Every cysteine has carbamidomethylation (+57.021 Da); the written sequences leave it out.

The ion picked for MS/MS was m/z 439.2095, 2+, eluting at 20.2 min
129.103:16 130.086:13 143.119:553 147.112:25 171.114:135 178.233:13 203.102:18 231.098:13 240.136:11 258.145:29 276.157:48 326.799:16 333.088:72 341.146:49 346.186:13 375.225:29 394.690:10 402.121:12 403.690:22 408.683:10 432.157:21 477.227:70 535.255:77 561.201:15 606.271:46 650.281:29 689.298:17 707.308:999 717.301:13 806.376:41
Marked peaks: y1-H2O at 129.103 | y1-NH3 at 130.086 | a2 at 143.119 | y1 at 147.112 | b2 at 171.114 | y2-H2O at 258.145 | y2 at 276.157 | internal GDC at 333.088 | y3 at 375.225 | y7-H2O++ at 394.690 | y7++ at 403.690 | internal VGDC at 432.157 | y4 at 535.255 | y5 at 650.281 | y6-H2O at 689.298 | y6 at 707.308 | y7 at 806.376
First choice: AVGDCVEK (99%)
Modified residues: only the fixed ones
Chemical formula: C35H60N10O14S
Explained intensity: 88%
Backbone bonds with an ion: 7 of 7
Precursor neutral mass: 876.404 Da
Order taken from the database: none

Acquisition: Proteolysis: trypsin. Fragmentation was carried out by HCD, with Orbitrap Fusion Lumos as the instrument.